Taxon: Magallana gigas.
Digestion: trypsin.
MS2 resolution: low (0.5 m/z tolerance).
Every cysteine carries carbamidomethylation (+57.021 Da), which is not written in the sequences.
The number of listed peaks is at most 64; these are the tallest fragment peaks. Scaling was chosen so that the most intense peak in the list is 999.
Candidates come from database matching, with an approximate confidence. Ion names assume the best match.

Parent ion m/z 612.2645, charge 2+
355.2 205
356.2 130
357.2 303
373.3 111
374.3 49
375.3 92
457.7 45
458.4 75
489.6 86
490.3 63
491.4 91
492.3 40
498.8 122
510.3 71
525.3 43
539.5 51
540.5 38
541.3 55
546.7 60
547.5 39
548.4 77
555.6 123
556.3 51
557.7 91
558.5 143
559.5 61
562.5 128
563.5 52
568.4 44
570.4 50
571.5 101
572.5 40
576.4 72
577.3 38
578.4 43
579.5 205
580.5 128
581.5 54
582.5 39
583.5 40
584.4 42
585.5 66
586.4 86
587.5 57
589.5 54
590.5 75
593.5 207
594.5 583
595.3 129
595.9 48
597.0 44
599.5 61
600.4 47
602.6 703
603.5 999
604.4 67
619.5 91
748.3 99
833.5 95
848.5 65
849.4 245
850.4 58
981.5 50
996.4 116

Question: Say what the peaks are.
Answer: {"490.3": "y(4)", "619.5": "y(5)", "748.3": "y(6)", "996.4": "y(8)", "498.8": "y(8)^2", "357.2": "b(3)-H2O", "375.3": "y(3) or b(3)", "849.4": "y(7) or b(7)", "603.5": "parent-H2O^2"}

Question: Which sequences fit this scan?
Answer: LNM(ox)TEEDAER
Chance of being right: 99%

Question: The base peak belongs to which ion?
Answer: m/z 603.5: parent-H2O^2, the whole peptide after loss of water.

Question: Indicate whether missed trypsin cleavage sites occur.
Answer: No.

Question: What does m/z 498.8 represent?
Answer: That peak, m/z 498.8, is y(8)^2: the last 8 residues (MTEEDAER), charge 2+.

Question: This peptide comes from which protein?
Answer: Eukaryotic translation initiation factor 3 subunit E (CGI_10021270, K1RAU8), residues 359 to 368 (other genes whose proteins hold it: 5).